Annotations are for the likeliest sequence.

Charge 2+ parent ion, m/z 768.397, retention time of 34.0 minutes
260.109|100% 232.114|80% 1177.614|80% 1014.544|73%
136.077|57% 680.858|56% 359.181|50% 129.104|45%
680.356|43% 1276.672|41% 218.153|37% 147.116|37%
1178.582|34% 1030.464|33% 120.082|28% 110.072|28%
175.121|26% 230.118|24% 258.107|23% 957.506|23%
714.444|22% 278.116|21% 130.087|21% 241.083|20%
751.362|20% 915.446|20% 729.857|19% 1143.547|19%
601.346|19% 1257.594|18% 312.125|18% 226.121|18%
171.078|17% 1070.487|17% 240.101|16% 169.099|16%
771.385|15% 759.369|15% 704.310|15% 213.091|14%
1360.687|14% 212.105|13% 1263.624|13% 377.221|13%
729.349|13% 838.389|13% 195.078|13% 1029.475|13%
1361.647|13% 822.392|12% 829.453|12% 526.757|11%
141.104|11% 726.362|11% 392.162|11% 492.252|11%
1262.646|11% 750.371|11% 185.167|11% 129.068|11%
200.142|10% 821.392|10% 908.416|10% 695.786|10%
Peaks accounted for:
| m/z | ion |
|---|---|
| 260.109 | b(2) |
| 232.114 | a(2) |
| 1177.614 | y(11) |
| 1014.544 | y(10) |
| 136.077 | immonium Y |
| 359.181 | b(3) |
| 1276.672 | y(12) |
| 175.121 | y(1) |
| 957.506 | y(9) |
| 714.444 | y(6) |
| 278.116 | internal-YGG |
| 601.346 | y(5) |
| 759.369 | precursor-18^2 |
| 1361.647 | b(13) |
| 829.453 | y(7) |
Sequence: C[+57.0215]VVYGGADIGQQIR
ID confidence: high, 99%
Also possible: -
Calculated monoisotopic mass: 1534.7562 Da; Cleavages seen: 8 of 13; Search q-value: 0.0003; Neutral mass: 1534.779 Da; Order taken from the database: C1-V2, G6-A7, G10-I13

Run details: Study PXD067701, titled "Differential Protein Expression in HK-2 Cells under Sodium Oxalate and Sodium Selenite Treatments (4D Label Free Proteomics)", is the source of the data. Species sampled: Homo sapiens. Sample details: strain: HK-2; material: cells; treatment: sodium oxalate. The proteins were cleaved with trypsin. Measured on Q Exactive (HCD).